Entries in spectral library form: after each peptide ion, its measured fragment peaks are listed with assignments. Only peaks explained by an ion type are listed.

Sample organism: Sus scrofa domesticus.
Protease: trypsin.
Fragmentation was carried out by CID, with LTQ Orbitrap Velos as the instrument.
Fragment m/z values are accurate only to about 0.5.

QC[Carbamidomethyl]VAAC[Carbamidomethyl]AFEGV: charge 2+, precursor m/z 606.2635
[
> 451.48 [34] <y4>
> 522.38 [75] <y5>
> 530.20 [37] <b5>
> 682.33 [100] <y6>
> 690.34 [97] <b6>
> 753.28 [35] <y7>
> 761.36 [92] <b7>
> 1037.55 [52] <b9>
]
ID confidence: 0.99